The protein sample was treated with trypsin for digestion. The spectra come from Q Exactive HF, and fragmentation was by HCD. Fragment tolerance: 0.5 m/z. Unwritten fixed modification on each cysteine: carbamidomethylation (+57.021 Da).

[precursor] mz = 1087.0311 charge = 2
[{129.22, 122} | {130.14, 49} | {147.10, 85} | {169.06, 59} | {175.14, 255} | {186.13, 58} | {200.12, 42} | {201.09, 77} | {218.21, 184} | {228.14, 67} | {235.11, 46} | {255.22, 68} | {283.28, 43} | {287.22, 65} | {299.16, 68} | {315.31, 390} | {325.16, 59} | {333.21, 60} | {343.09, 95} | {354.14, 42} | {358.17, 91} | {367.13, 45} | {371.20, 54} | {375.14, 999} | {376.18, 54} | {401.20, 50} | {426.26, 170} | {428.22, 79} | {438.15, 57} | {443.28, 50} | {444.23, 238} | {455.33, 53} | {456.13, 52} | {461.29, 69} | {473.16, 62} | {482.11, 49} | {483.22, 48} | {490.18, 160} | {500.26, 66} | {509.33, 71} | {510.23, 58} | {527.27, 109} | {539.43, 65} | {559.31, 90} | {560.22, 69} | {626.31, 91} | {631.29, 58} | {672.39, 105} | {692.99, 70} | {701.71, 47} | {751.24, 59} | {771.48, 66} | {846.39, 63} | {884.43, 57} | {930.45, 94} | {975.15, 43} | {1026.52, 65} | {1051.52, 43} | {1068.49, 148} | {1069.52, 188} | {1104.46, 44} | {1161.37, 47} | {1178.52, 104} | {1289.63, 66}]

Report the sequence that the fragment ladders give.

The precursor, m/z 1087.0311 with charge state 2+, has neutral mass 2172.048 Da.

y series, C-terminal residue first, counted from water plus a proton (19.018):
y1 147.10: +128.08 = K/Q
y2 218.21: +71.11 = A
y3 315.31: +97.10 = P
y4 444.23: +128.92 = E
y5 559.31: +115.08 = D
y6 672.39: +113.08 = L/I
y7 771.48: +99.09 = V
y8 884.43: +112.95 = L/I
y10 1069.52: +185.09 = a gap that fits A + N, or G + K/Q (order open)
The whole peptide (MH+) lies 1103.53 above the last y ion, matching unidentified residues

b series, N-terminal residue first, counted from a proton (1.007):
b2 186.13: +185.12 = a gap that fits A + N, or G + K/Q (order open)
b4 371.20: +185.07 = a gap that fits A + N, or G + K/Q (order open)
b5 500.26: +129.06 = E
b? 846.39: +346.13 = a gap that fits C(+57.02) + W (order open)
b? 1104.46: +258.07 = a mass that would fit E + E
b? 1161.37: +56.91 = G
b? 1289.63: +128.26 = K/Q

Sequence with mass gaps: {185.12}{185.07}E{346.13}{258.07}G(K/Q)LVLDEPA(K/Q). L stands for leucine or isoleucine, which have the same mass.

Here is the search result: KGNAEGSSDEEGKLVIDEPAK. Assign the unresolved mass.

The gap of 185.12 is KG, calculated 185.116.
The gap of 185.07 is NA, calculated 185.080.
The gap of 346.13 is GSSD, calculated 346.112.
The gap of 258.07 is EE, calculated 258.085.
Whole peptide: calculated 2172.055 Da, measured 2172.048.

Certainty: firm
Fragment assignments:
m/z 129.22: y1-H2O
m/z 147.10: y1
m/z 169.06: b2-NH3
m/z 186.13: b2
m/z 200.12: y2-H2O
m/z 201.09: y2-NH3
m/z 218.21: y2
m/z 283.28: b3-NH3
m/z 315.31: y3
m/z 354.14: b4-NH3
m/z 371.20: b4
m/z 426.26: y4-H2O
m/z 444.23: y4
m/z 500.26: b5
m/z 539.43: b6-H2O
m/z 559.31: y5
m/z 626.31: b7-H2O
m/z 672.39: y6
m/z 771.48: y7
m/z 846.39: b9
m/z 884.43: y8
m/z 1069.52: y10
m/z 1104.46: b11
m/z 1161.37: b12
m/z 1289.63: b13